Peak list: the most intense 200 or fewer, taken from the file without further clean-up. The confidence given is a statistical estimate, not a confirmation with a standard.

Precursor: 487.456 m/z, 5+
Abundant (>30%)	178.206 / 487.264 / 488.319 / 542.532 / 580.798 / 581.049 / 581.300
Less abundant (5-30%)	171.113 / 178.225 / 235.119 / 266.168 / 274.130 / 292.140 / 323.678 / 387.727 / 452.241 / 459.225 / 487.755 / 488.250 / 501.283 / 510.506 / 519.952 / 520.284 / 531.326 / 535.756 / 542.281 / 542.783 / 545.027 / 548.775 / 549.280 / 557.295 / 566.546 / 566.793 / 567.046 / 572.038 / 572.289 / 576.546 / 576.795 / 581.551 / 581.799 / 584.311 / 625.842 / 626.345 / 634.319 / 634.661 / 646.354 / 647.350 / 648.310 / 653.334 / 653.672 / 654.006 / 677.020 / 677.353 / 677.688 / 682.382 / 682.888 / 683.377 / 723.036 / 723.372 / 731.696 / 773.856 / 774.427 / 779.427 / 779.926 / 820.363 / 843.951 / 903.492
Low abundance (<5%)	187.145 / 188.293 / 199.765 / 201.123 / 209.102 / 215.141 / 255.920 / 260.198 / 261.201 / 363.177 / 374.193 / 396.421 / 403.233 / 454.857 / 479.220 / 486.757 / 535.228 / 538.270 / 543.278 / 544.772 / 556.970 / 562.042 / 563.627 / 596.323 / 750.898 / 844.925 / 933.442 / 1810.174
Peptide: LGPHAGDVEGHLSFLEKDLRDK, 99%
Mods: none
Formula: C107H169N31O34
Intensity explained: 25%
Bonds covered: 14 of 21
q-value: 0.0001
Observed mass: 2432.244 Da
Order not shown by the fragments: L1-G2, P3-H4, S13-L15, L19-K22
Fragment annotation:
- 171.113: b2
- 266.168: y4++
- 292.140: int(GPH)
- 323.678: y5++
- 363.177: int(GPHA)
- 374.193: b8++
- 387.727: y6++
- 452.241: y7++
- 519.952: y13+++
- 520.284: y13+++ 13C
- 531.326: y4
- 535.756: b11++
- 625.842: y10++
- 626.345: y10++ 13C
- 634.319: y16+++
- 646.354: y5
- 648.310: b7
- 653.334: y17+++
- 653.672: y17+++ 13C
- 654.006: y17+++ 13C2
- 677.020: y18+++
- 677.353: y18+++ 13C
- 677.688: y18+++ 13C2
- 682.382: y11++
- 682.888: y11++ 13C
- 750.898: y12++
- 779.427: y13++
- 843.951: y14++
- 903.492: y7
- 933.442: b10

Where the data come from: The sample derives from Macaca mulatta. Sample conditions: material: depleted plasma; health: cortical injury of primary motor cortex; time: 14 days after injury (before second infusion). Proteolysis: trypsin. The spectra come from Orbitrap Fusion Lumos, and fragmentation was by HCD.